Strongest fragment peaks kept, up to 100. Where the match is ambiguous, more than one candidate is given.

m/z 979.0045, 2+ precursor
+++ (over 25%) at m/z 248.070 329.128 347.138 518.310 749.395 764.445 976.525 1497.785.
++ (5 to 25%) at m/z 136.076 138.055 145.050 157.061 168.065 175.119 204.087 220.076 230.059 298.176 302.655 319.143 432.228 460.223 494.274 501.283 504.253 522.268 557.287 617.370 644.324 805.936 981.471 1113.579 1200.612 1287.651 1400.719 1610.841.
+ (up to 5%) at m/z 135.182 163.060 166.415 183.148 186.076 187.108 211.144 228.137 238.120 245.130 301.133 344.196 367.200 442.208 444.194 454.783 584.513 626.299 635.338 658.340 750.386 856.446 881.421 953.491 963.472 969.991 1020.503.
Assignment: C(+57.02)SVLPLSSHPDFVPFVR (0.99)
Modified residues: carbamidomethylation on C1; Elemental formula: C90H137N23O24S; Protein: Glycine--tRNA ligase (EmuJ_000976400, A0A068YIR2); Position in protein: 613-629; Stretches of unproven order: C1-S2, P10-D11, P14-V16
Interpreted peaks:
y1	175.119
y4	518.310
y5	617.370
y6	764.445
y8	976.525
y9	1113.579
y9^2	557.287
y10	1200.612
y11	1287.651
y11^2	644.324
y12	1400.719
y13	1497.785
y13^2	749.395
y14	1610.841
y14^2	805.936
b2	248.070
b3	347.138
b4	460.223
b9	981.471
y4-NH3	501.283
b2-H2O	230.059
b3-H2O	329.128
b4-H2O	442.208
b9-H2O	963.472
a2	220.076
a3	319.143
a4	432.228
a9	953.491
parent-H2O^2	969.991
int LP-CO	183.148
int SV	187.108
int LP	211.144
int PF	245.130
int PLS	298.176
int FVP	344.196
int PLSSH	522.268

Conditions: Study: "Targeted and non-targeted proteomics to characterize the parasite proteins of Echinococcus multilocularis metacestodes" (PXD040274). Species of origin: Echinococcus multilocularis. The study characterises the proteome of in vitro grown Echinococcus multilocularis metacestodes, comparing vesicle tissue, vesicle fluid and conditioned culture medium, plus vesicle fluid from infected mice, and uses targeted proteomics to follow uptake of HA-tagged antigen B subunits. The digest was prepared with trypsin. Spectra were acquired by HCD fragmentation.